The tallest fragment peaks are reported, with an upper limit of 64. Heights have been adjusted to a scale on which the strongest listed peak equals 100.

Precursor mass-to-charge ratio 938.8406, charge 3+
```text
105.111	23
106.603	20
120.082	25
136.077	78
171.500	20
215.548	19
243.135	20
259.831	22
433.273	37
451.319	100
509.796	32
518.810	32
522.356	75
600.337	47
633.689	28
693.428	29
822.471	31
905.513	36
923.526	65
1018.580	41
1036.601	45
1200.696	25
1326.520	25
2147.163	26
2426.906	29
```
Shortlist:
1. [TMTpro]-QIFETIYYGALEASC[Carbamidomethyl]ELAK[TMTpro] - high
Mass error: +6.9 ppm
Bonds covered: 7 of 18
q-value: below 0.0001
Species: Mus musculus
Order not shown by the fragments: I2-F3, Y7-L17
Peak assignments: 451.319 -> y_1 | 136.077 -> Y immonium | 522.356 -> y_2 | 923.526 -> b_5 | 1036.601 -> b_6 | 1018.580 -> b_6-H2O | 433.273 -> b_1 | 905.513 -> b_5-H2O | 822.471 -> b_4 | 693.428 -> b_3 | 120.082 -> F immonium | 243.135 -> LE internal

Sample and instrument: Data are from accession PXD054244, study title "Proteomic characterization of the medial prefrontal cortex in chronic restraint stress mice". The sample derives from Mus musculus. Experimental condition: material: medial prefrontal cortex. Proteolytic enzyme: trypsin. Acquired on Orbitrap Fusion Lumos.